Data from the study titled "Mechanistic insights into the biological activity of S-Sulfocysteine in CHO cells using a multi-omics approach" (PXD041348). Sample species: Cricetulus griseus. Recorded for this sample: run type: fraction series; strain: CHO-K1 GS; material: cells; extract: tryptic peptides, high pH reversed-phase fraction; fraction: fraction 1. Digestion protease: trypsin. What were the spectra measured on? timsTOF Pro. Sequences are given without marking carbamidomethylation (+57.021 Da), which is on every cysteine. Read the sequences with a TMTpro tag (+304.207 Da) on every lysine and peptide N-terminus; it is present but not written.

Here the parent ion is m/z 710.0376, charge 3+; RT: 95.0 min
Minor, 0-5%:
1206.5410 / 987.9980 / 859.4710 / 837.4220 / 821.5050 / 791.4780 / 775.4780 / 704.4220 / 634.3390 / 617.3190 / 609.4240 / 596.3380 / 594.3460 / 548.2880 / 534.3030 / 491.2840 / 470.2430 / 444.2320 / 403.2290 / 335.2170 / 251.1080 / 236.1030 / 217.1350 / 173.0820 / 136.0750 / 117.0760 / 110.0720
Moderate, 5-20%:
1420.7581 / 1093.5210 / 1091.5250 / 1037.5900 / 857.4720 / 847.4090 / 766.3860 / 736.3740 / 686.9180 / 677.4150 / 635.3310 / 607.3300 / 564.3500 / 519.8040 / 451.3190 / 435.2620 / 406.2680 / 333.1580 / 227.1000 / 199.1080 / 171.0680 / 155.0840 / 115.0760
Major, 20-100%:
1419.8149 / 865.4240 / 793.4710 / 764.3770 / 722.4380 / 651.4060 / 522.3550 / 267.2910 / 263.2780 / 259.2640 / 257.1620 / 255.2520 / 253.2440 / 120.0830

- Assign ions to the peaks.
  865.4240: b(6)
120.0830: immonium F
764.3770: b(5)
793.4710: y(5)
722.4380: y(4)
522.3550: y(2)
651.4060: y(3)
847.4090: b(6)-H2O
451.3190: y(1)
635.3310: b(4)
1091.5250: b(8)
1037.5900: y(7)
775.4780: y(5)-H2O
491.2840: b(2)
617.3190: b(4)-H2O
704.4220: y(4)-H2O

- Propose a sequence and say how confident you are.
  - ADGSETPEPFAAEAK (0.99)

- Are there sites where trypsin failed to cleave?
  None.

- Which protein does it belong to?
  Staphylococcal nuclease domain-containing protein (Snd1, A0A9J7JA06), residues 235 to 249 (shared; other genes: 1).